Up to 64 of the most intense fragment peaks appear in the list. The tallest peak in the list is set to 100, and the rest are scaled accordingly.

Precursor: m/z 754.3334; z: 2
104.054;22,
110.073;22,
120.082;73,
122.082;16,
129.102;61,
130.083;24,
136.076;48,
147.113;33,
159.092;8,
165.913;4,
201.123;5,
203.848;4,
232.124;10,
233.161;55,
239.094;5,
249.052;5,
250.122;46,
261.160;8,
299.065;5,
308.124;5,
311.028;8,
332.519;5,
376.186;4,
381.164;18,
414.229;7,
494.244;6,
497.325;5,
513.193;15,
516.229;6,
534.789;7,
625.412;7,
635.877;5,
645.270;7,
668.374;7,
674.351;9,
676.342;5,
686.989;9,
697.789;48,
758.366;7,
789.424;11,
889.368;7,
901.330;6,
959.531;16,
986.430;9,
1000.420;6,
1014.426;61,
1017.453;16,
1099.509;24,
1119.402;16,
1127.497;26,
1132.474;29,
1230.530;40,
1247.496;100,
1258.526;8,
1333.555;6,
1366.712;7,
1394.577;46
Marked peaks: 104.054: imm(M), 120.082: imm(F), 129.102: y(1)-H2O, 147.113: y(1), 233.161: a(2), 250.122: y(2), 261.160: b(2), 376.186: b(3), 381.164: y(3), 494.244: y(4), 645.270: y(5), 697.789: y(11)++, 758.366: y(6), 986.430: a(8), 1000.420: y(8)-NH3, 1014.426: b(8), 1017.453: y(8), 1099.509: a(9), 1127.497: b(9), 1132.474: y(9), 1247.496: y(10), 1258.526: b(10), 1394.577: y(11)
Putative peptide: IFDDQMIELMCK + a sodium ion in place of a proton (+21.982 Da) (site open)
Estimated confidence: 0.90
From protein: KOW domain-containing protein (GSPATT00023145001, A0E3V5)
Position in protein: 349-360
Species: Paramecium tetraurelia
Precursor neutral mass: 1506.652 Da

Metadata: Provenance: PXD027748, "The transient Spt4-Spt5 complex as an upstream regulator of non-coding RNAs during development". Derived from Paramecium tetraurelia. Sample conditions: material: whole-cell extract; time: beginning of sexual cycle (meiosis); medium: WGP medium, then starved; extract: anti-FLAG immunoprecipitate. Peptides were produced with trypsin as the protease. The experiment used Q Exactive as its mass spectrometer.